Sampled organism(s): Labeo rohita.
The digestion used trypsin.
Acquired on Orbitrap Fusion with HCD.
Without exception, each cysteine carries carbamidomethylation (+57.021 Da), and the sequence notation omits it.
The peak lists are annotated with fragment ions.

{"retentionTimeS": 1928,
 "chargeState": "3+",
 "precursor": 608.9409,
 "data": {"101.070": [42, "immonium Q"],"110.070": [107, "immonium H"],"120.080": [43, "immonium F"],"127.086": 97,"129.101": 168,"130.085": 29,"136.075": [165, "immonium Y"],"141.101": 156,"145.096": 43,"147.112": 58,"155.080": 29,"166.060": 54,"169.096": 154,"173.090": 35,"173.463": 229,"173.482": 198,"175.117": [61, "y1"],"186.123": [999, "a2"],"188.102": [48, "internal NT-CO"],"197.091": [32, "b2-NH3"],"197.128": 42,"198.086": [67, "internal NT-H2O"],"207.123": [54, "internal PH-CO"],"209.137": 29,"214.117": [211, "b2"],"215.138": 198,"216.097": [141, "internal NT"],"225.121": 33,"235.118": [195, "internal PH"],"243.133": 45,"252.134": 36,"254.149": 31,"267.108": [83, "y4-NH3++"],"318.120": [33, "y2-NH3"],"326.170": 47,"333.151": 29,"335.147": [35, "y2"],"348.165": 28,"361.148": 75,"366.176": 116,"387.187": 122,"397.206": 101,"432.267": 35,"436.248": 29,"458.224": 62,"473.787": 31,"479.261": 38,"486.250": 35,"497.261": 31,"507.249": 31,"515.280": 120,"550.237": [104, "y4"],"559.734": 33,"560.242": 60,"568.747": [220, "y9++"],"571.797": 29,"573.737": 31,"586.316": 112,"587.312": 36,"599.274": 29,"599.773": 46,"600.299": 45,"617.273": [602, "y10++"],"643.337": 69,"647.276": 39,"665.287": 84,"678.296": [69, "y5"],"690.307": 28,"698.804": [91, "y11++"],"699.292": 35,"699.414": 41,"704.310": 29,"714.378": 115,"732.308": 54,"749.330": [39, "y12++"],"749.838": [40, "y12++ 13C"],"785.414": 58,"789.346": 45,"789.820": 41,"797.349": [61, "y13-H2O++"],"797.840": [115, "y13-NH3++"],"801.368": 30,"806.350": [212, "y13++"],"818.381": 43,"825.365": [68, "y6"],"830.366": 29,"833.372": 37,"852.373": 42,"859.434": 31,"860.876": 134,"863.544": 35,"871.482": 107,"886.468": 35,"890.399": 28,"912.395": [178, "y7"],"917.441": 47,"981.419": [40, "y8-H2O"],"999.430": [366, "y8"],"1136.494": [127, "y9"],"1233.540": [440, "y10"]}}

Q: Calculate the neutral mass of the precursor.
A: First m/z − 1.00728, then × 3: 1823.801 Da.

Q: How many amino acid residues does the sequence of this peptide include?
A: 15 residues.

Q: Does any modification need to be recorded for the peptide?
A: Negative.

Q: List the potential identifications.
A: NVNTYPHSSFQSQCR 99%

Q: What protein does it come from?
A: Collagen alpha-6(VI) chain (H4Q32_017381, A0ABQ8LZM1), residues 2209 to 2223.

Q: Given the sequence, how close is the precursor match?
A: 0.0 ppm, based on a calculated m/z of 608.9409.

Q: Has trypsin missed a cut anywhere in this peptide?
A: None present.